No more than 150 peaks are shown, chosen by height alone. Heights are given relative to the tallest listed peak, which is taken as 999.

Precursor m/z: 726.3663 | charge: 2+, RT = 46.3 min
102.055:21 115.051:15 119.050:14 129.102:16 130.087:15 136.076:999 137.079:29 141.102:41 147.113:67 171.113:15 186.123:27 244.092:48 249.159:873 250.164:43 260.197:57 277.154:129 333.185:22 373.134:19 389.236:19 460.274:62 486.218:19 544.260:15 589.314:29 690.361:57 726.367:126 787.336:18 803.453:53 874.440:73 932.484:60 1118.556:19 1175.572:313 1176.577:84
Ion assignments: 147.113 -> y(1); 260.197 -> y(2); 389.236 -> y(3); 460.274 -> y(4); 589.314 -> y(5); 690.361 -> y(6); 803.453 -> y(7); 932.484 -> y(8); 1118.556 -> y(10); 1175.572 -> y(11); 277.154 -> b(2); 129.102 -> y(1)-H2O; 130.087 -> y(1)-NH3; 249.159 -> a(2); 726.367 -> p²⁺; 115.051 -> GG internal; 171.113 -> LG internal; 244.092 -> GGE internal; 373.134 -> GGEE internal; 102.055 -> immonium E; 136.076 -> immonium Y; 137.079 -> immonium Y iso1; 250.164 -> a(2) iso1; 1176.577 -> y(11) iso1
Candidate sequences:
- YLGGEELTEAEIK	almost certain, 99%
Modifications: none
Molecular formula: C64H102N14O24
Calculated mass: 1450.7191 Da
Error: -0.8 ppm
Share of listed intensity explained: 93%
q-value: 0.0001
Organism: Escherichia coli
Precursor neutral mass: 1450.718 Da
Order not fixed by the main ion series: Y1-L2, G4-E5

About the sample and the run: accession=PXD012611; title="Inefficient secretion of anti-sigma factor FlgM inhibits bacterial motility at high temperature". Sample organism: Escherichia coli. The sample: run type: fraction series; material: cells; pool: peptides of all growth temperatures (37°C and 42°C); extract: high pH reversed-phase peptide fraction. Peptides were generated by digestion with trypsin. Data were collected on Q Exactive.